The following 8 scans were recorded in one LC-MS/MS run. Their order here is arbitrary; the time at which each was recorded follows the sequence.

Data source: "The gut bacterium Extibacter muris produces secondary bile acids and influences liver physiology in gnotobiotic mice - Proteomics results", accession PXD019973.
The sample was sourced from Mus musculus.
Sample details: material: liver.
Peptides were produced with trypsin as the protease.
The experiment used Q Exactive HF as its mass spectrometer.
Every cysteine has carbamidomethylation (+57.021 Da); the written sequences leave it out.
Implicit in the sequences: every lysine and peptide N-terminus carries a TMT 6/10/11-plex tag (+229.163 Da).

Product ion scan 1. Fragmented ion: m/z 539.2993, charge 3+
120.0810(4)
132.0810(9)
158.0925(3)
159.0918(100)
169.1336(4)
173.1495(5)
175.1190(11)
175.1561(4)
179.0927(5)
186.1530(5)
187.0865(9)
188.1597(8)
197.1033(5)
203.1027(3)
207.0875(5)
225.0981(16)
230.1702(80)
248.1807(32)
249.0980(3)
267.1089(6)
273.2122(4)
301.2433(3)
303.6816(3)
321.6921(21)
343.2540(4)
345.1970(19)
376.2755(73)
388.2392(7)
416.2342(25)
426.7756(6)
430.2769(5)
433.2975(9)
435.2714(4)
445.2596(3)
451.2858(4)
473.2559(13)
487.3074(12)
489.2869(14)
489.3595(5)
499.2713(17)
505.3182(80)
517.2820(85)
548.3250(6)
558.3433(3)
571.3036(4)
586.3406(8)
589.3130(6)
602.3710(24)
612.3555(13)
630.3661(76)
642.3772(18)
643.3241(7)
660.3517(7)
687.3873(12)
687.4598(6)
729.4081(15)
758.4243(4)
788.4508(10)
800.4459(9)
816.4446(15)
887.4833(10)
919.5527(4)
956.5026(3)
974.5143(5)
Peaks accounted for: immonium W = 159.0918; b3 = 517.2820; y2 = 505.3182; intact tag = 230.1702; b4 = 630.3661; y1 = 376.2755; b2 = 416.2342; a4 = 602.3710; y3++ = 321.6921; b1 = 345.1970; y3 = 642.3772; b3-H2O = 499.2713; SH internal = 225.0981; b5 = 816.4446; y4 = 729.4081; a3 = 489.2869; b4-H2O = 612.3555; y2-H2O = 487.3074; a5 = 788.4508; b6 = 887.4833; y5 = 800.4459; a2 = 388.2392; HE internal = 267.1089; SH-CO internal = 197.1033; SH-H2O internal = 207.0875; b7 = 974.5143; b7-H2O = 956.5026; HE-H2O internal = 249.0980
Peptide call: DATLWASHEK
Conf.: very high
Elution time: 51.8 minutes

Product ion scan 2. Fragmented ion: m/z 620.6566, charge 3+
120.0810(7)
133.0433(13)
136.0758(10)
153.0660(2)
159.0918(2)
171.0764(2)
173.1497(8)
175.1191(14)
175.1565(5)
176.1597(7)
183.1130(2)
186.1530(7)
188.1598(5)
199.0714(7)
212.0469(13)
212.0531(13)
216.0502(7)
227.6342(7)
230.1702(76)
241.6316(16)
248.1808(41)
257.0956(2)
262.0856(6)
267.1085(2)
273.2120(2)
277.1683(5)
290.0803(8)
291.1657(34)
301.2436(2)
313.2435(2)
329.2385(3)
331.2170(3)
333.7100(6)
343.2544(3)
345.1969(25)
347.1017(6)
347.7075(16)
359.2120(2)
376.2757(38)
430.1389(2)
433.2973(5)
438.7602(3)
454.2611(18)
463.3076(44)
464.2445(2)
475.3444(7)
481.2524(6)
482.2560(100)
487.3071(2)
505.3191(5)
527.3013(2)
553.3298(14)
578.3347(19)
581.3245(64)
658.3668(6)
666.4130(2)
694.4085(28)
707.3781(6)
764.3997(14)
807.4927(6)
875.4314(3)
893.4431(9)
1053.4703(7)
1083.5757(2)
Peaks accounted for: b2 = 482.2560; intact tag = 230.1702; b3 = 581.3245; y2 = 463.3076; y1 = 376.2757; b3++ = 291.1657; b4 = 694.4085; b1 = 345.1969; y3 = 578.3347; a2 = 454.2611; b2++ = 241.6316; b4++ = 347.7075; y5 = 764.3997; a3 = 553.3298; immonium C(cam) = 133.0433; y6 = 893.4431; CE internal = 290.0803; y7 = 1053.4703; b5 = 807.4927; CEG internal = 347.1017; CE-CO internal = 262.0856; y4 = 707.3781; y6-H2O = 875.4314; a4 = 666.4130; b2-H2O = 464.2445
Peptide call: DHVLLCEGEDSK
Conf.: very high
Elution time: 49.1 minutes

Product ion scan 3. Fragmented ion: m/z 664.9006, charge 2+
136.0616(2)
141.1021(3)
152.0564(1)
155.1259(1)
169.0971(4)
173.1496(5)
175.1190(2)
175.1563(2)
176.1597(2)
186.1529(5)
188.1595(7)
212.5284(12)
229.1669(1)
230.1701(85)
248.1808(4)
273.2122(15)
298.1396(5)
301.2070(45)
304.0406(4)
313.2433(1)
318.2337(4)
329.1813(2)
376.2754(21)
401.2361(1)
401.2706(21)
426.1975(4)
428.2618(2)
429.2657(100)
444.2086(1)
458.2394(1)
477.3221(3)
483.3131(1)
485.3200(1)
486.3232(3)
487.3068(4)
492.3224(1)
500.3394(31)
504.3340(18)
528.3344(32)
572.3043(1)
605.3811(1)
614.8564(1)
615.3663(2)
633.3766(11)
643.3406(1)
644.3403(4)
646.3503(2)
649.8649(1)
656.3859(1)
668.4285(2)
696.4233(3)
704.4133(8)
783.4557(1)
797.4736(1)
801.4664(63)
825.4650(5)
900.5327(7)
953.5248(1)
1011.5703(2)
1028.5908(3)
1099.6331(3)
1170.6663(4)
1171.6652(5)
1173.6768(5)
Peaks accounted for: b2 = 429.2657; intact tag = 230.1701; y5 = 801.4664; b1 = 301.2070; b3 = 528.3344; a3 = 500.3394; a2 = 401.2706; y1 = 376.2754; y2 = 504.3340; a1 = 273.2122; y3 = 633.3766; y4 = 704.4133; y6 = 900.5327; b6 = 825.4650; PAE internal = 298.1396; PAEQ internal = 426.1975; y2-NH3 = 487.3068; PA internal = 169.0971; b5 = 696.4233; y2-H2O = 486.3232; y7 = 1028.5908; PA-CO internal = 141.1021; y7-NH3 = 1011.5703; a5 = 668.4285; y3-H2O = 615.3663; y5-H2O = 783.4557; a6 = 797.4736; precursor-NH3++ = 656.3859; y5++ = 401.2361; b7 = 953.5248
Peptide call: AQVPAEQK
Conf.: very high
Elution time: 37.4 minutes

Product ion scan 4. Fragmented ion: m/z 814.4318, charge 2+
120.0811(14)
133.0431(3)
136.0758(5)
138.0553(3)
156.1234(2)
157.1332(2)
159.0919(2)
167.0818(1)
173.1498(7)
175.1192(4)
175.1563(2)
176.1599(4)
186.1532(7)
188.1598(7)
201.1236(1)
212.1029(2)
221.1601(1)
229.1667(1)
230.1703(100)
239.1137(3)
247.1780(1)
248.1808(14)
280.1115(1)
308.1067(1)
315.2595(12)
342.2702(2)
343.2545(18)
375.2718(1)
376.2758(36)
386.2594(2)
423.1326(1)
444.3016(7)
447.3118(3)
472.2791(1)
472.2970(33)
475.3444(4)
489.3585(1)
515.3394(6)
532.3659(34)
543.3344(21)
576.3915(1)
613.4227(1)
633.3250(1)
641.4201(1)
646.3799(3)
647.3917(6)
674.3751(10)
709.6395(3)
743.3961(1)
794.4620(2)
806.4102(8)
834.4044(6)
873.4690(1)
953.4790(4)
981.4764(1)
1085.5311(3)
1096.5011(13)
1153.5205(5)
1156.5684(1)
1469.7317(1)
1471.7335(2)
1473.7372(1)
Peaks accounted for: intact tag = 230.1703; y1 = 376.2758; y3 = 532.3659; b2 = 472.2970; b3 = 543.3344; b1 = 343.2545; immonium F = 120.0811; b7 = 1096.5011; a1 = 315.2595; b4 = 674.3751; a5 = 806.4102; a2 = 444.3016; b5 = 834.4044; a3 = 515.3394; y4 = 647.3917; b8 = 1153.5205; y2 = 475.3444; a6 = 953.4790; immonium C(cam) = 133.0431; a4 = 646.3799; y7 = 1085.5311; y5 = 794.4620; CFD internal = 423.1326; y8 = 1156.5684; CF-CO internal = 280.1115; b6 = 981.4764; CF internal = 308.1067
Peptide call: LEAMCFDGVK
Conf.: very high
Elution time: 78.7 minutes

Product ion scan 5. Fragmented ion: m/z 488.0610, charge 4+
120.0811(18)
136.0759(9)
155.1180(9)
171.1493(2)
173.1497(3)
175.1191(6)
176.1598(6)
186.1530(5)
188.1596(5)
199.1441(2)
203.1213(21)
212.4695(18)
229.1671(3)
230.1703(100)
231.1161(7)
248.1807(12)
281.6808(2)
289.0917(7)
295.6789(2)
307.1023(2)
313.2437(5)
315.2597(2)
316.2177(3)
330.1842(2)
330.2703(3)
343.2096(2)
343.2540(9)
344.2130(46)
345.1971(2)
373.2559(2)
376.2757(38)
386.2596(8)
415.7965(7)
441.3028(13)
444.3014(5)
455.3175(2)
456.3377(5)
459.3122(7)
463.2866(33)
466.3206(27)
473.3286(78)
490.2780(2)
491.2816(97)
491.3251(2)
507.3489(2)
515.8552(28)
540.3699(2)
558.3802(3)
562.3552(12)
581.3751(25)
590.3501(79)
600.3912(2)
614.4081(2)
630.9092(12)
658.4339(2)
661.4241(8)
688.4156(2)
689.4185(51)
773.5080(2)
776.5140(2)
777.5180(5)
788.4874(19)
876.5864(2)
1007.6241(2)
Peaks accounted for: intact tag = 230.1703; b2 = 491.2816; b3 = 590.3501; y2 = 473.3286; b4 = 689.4185; b1 = 344.2130; y1 = 376.2757; a2 = 463.2866; y5++ = 515.8552; y4++ = 466.3206; y6++ = 581.3751; VM-CO internal = 203.1213; b5 = 788.4874; immonium F = 120.0811; TK-H2O internal = 441.3028; y7++ = 630.9092; a3 = 562.3552; a4 = 661.4241; y3++ = 415.7965; TK internal = 459.3122; VM internal = 231.1161; a1 = 316.2177; VTK internal = 558.3802; y2-H2O = 455.3175; VV-CO internal = 171.1493; VVM internal = 330.1842; VV internal = 199.1441; VTK-H2O internal = 540.3699
Peptide call: NFVVVMVTKPK
Conf.: very high
Elution time: 75.2 minutes

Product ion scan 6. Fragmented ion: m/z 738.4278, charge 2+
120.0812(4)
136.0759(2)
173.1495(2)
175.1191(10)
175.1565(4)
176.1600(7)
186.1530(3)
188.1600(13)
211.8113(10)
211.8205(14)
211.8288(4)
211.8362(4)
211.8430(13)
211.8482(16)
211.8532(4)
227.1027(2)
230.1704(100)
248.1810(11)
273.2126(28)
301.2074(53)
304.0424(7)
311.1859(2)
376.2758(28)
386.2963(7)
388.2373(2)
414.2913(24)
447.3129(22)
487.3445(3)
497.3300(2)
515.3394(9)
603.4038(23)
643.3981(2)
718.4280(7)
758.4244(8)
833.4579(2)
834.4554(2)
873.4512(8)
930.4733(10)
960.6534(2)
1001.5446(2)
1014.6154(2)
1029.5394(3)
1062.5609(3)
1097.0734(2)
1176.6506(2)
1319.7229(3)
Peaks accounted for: intact tag = 230.1704; b1 = 301.2074; a1 = 273.2126; y1 = 376.2758; b2 = 414.2913; y4 = 603.4038; y2 = 447.3129; b7 = 930.4733; b3 = 515.3394; b6 = 873.4512; b5 = 758.4244; a2 = 386.2963; y5 = 718.4280; b8 = 1029.5394; y8 = 1062.5609; a3 = 487.3445; a8 = 1001.5446; b4 = 643.3981; y6 = 833.4579; b3-H2O = 497.3300
Peptide call: ALTQDDGVAK
Conf.: very high
Elution time: 48.3 minutes

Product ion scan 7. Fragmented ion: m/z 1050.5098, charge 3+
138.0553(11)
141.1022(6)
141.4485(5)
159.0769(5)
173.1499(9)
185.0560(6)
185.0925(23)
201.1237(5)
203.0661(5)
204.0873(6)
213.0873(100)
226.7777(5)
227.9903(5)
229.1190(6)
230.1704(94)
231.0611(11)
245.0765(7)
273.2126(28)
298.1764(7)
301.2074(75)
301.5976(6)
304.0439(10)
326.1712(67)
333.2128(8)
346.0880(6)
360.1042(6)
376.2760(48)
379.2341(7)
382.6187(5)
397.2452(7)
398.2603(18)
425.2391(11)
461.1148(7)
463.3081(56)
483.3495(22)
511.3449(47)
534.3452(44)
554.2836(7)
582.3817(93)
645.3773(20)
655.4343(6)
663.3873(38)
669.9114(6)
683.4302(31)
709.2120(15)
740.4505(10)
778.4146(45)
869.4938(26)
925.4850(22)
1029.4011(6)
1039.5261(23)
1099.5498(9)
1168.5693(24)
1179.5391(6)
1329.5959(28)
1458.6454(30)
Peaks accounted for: PD internal = 213.0873; intact tag = 230.1704; b4 = 582.3817; b1 = 301.2074; EVP internal = 326.1712; y2 = 463.3081; y1 = 376.2760; b3 = 511.3449; y5 = 778.4146; y3 = 534.3452; y4 = 663.3873; b5 = 683.4302; b12 = 1458.6454; b11 = 1329.5959; a1 = 273.2126; b7 = 869.4938; y8 = 1168.5693; PD-CO internal = 185.0925; y7 = 1039.5261; y6 = 925.4850; a3 = 483.3495; y4-H2O = 645.3773; b2 = 398.2603; VPDL internal = 425.2391; DD internal = 231.0611; b6 = 740.4505; b9 = 1099.5498; PDLVE internal = 554.2836; ED internal = 245.0765; DDDD internal = 461.1148; a5 = 655.4343; EDD internal = 360.1042; DDD internal = 346.0880; EV internal = 229.1190; EV-CO internal = 201.1237; DD-CO internal = 203.0661; TG internal = 159.0769
Peptide call: APLATGEDDDDEVPDLVENFDEASK
Conf.: very high
Elution time: 99.6 minutes

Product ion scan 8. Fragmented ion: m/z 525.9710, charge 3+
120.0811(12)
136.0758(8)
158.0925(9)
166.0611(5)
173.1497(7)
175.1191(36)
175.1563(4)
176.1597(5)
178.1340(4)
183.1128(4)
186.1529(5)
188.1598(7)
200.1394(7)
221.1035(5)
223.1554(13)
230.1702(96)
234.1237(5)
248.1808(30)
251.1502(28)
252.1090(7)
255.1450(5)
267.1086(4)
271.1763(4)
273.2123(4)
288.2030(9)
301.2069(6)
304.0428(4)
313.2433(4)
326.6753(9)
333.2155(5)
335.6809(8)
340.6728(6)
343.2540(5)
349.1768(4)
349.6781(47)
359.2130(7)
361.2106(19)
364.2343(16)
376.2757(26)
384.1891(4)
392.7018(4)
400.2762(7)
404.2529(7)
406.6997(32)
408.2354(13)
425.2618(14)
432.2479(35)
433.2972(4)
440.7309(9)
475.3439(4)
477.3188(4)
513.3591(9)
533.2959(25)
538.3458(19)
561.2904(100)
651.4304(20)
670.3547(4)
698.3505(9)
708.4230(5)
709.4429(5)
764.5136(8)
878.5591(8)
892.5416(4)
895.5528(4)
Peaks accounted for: b3 = 561.2904; intact tag = 230.1702; b4++ = 349.6781; y1 = 175.1191; b2 = 432.2479; b5++ = 406.6997; LH internal = 251.1502; a3 = 533.2959; y5 = 651.4304; y4 = 538.3458; b1 = 361.2106; LLH internal = 364.2343; y3 = 425.2618; LH-CO internal = 223.1554; y3-NH3 = 408.2354; y2 = 288.2030; y1-NH3 = 158.0925; b4 = 698.3505; y6 = 764.5136; y7 = 878.5591; HN internal = 252.1090; a2 = 404.2529; b4-H2O++ = 340.6728; a1 = 333.2155; y2-NH3 = 271.1763; EH internal = 267.1086; a4 = 670.3547; LLLH internal = 477.3188
Peptide call: MAEHNLLLHLR
Conf.: very high
Elution time: 55.0 minutes